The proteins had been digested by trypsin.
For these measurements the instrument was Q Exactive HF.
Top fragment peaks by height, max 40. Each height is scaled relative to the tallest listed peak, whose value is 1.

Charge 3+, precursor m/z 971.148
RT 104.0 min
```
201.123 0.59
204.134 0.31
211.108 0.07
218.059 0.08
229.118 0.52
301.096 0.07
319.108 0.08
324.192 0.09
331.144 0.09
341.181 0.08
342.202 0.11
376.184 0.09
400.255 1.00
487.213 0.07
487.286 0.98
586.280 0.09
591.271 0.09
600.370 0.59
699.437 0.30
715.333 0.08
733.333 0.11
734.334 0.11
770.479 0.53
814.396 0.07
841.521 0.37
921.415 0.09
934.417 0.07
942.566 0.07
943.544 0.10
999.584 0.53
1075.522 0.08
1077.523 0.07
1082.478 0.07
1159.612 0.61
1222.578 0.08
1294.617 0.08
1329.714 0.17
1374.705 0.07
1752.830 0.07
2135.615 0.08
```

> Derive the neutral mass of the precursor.
Computed: 2910.422 Da. Method: (m/z − 1.00728) × 3.

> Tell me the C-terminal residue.
Lysine (K).

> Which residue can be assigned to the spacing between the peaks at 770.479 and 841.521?
The peaks are 71.042 apart, matching alanine (A) with residue mass 71.037.

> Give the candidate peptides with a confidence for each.
EVLFDEVKDFAEC(+57.02)GLC(+57.02)GTAAVISPVGK, probability 0.99

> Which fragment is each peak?
201.123 [a2], 204.134 [y2], 211.108 [b2-18], 218.059 [internal C(+57.02)G], 229.118 [b2], 301.096 [internal C(+57.02)GT-18], 319.108 [internal C(+57.02)GT], 324.192 [b3-18], 331.144 [internal C(+57.02)GL], 341.181 [internal SPVG], 342.202 [b3], 376.184 [internal LFD], 400.255 [y4], 487.286 [y5], 586.280 [b5-18], 600.370 [y6], 699.437 [y7], 715.333 [b6-18], 733.333 [b6], 770.479 [y8], 814.396 [b7-18], 841.521 [y9], 942.566 [y10], 999.584 [y11], 1075.522 [b9], 1159.612 [y12], 1222.578 [b10], 1329.714 [y14], 1752.830 [b15]

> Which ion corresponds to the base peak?
The peak at m/z 400.255 is assigned to y4, which represents the last 4 residues (PVGK), charge 1+.